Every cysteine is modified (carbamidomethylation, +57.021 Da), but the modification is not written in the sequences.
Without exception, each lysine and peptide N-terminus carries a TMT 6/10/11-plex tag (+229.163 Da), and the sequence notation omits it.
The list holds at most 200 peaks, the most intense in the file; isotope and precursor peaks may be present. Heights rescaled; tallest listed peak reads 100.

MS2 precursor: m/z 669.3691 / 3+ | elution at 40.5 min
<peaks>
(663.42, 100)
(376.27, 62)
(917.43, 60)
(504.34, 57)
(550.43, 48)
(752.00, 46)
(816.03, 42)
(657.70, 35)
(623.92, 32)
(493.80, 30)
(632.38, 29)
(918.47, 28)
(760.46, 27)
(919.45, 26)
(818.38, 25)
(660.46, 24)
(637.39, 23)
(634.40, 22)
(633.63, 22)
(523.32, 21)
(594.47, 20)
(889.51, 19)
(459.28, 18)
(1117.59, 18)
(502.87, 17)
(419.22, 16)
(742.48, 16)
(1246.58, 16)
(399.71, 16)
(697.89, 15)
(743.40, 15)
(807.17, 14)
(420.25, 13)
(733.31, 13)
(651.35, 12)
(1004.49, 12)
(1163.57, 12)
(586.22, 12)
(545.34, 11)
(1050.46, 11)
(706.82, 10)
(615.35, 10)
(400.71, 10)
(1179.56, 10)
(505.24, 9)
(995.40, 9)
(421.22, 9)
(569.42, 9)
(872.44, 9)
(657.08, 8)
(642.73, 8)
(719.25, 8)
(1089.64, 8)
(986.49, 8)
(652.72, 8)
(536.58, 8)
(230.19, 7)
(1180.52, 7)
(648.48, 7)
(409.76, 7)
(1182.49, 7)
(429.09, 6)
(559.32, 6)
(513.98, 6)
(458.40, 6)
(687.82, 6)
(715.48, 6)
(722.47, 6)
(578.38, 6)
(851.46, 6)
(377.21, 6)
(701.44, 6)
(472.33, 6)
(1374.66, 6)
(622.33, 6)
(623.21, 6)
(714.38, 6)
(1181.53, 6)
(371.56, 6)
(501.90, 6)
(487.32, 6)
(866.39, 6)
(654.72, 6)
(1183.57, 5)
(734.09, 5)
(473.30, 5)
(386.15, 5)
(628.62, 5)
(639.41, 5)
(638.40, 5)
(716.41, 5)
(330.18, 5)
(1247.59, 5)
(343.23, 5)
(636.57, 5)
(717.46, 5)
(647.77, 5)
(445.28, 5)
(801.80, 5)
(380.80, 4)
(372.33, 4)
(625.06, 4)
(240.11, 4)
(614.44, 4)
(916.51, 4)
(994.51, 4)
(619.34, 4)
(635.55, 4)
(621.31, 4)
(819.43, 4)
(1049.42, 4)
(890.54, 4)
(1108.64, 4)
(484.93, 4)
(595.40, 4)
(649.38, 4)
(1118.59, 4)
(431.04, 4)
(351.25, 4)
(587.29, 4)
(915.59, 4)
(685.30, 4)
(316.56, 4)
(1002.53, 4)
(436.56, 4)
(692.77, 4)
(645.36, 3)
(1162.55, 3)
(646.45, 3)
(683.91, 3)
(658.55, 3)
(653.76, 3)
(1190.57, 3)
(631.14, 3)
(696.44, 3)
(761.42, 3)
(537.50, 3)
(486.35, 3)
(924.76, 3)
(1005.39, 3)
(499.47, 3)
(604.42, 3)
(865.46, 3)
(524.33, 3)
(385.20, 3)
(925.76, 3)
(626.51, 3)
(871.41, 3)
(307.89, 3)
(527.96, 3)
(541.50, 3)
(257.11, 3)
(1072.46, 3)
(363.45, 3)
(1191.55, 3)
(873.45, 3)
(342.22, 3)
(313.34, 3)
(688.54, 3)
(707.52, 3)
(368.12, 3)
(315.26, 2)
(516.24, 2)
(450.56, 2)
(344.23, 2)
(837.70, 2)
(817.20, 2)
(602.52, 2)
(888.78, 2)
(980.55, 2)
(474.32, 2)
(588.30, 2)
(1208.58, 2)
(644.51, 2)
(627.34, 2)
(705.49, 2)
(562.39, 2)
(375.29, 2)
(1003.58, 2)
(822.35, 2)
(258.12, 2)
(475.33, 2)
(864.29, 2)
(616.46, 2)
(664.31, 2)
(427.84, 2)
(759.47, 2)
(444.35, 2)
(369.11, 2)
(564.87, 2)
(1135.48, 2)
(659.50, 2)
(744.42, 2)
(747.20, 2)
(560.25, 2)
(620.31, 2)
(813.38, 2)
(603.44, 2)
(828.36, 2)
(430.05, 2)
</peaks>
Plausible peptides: {"SGSNGSVVSLEQQQK": "high"}
PTMs: only the fixed ones | Calculated monoisotopic mass: 2005.0846 Da | Precursor error: +0.4 ppm | Share of listed intensity explained: 46% | Backbone bonds with an ion: 9 of 14 | Species: Homo sapiens | Order not shown by the fragments: S1-S6
Assignments: 376.27 (y1); 377.21 (y1 isotope); 459.28 (b8++); 493.80 (b9-H2O++); 502.87 (b9++); 504.34 (y2); 505.24 (y2 isotope); 545.34 (y7++); 550.43 (b10-H2O++); 623.92 (b11++); 632.38 (y3); 663.42 (parent-H2O+++); 719.25 (b6); 742.48 (y4-H2O); 752.00 (b13++); 760.46 (y4); 761.42 (y4 isotope); 816.03 (b14++); 818.38 (b7); 819.43 (b7 isotope); 872.44 (y5-NH3); 873.45 (y5-NH3 isotope); 889.51 (y5); 890.54 (y5 isotope); 917.43 (b8); 918.47 (b8 isotope); 986.49 (b9-H2O); 1002.53 (y6); 1003.58 (y6 isotope); 1004.49 (b9); 1005.39 (b9 isotope); 1089.64 (y7); 1117.59 (b10); 1118.59 (b10 isotope); 1246.58 (b11); 1247.59 (b11 isotope); 1374.66 (b12)

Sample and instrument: The sample was prepared from Homo sapiens. Sample conditions: run type: fraction series; strain: Jurkat; material: cells; health: T-cell acute lymphoblastic leukemia cell line; time: 4 hours; tmt channels: vehicle (DMSO) x3, ALV1 1 µM, ALV2 1 µM; fraction: 4. Peptides were generated by digestion with trypsin. Acquired on Orbitrap Fusion Lumos with CID. MS2 resolution: low (0.5 m/z tolerance).